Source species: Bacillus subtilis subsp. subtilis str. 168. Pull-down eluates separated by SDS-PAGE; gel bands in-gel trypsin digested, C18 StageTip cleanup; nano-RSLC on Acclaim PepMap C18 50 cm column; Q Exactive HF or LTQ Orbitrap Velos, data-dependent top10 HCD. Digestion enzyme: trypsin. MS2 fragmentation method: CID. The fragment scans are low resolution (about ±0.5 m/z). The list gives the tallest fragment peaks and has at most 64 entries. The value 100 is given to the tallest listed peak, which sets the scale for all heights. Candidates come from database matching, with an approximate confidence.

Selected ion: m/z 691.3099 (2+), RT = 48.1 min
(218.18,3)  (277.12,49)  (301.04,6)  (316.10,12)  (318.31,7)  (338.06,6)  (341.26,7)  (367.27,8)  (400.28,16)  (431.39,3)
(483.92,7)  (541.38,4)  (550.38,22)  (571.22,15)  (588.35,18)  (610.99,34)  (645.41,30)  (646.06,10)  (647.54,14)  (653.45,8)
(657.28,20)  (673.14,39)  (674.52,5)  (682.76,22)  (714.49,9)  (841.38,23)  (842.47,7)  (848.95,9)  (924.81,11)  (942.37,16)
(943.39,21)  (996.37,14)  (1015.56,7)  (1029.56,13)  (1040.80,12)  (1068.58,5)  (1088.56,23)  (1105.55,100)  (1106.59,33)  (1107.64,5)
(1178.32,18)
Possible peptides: {"YLYTTEEYN[+0.9840]GK": 0.85}
Mass error: -2.4 ppm
Explained intensity: 42%
Bond coverage: 5 of 10
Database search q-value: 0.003
Source protein: Signal transduction histidine-protein kinase/phosphatase DegS (degS, P13799)
Location: 260-270
Taxon: Bacillus subtilis
Neutral mass: 1380.605 Da
Order not shown by the fragments: Y1-L2, T5-E6, E7-N9, G10-K11
Ions assigned:
(218.18,3) [?]  (277.12,49) [b2]  (301.04,6) [y3-18]  (316.10,12) [?]  (318.31,7) [?]  (338.06,6) [?]  (341.26,7) [?]  (367.27,8) [?]  (400.28,16) [?]  (431.39,3) [?]
(483.92,7) [?]  (541.38,4) [b4]  (550.38,22) [?]  (571.22,15) [?]  (588.35,18) [?]  (610.99,34) [y5]  (645.41,30) [?]  (646.06,10) [?]  (647.54,14) [?]  (653.45,8) [?]
(657.28,20) [?]  (673.14,39) [?]  (674.52,5) [?]  (682.76,22) [?]  (714.49,9) [?]  (841.38,23) [y7]  (842.47,7) [y7 isotope]  (848.95,9) [?]  (924.81,11) [?]  (942.37,16) [y8]
(943.39,21) [?]  (996.37,14) [?]  (1015.56,7) [?]  (1029.56,13) [?]  (1040.80,12) [?]  (1068.58,5) [?]  (1088.56,23) [?]  (1105.55,100) [y9]  (1106.59,33) [y9 isotope]  (1107.64,5) [?]
(1178.32,18) [b9]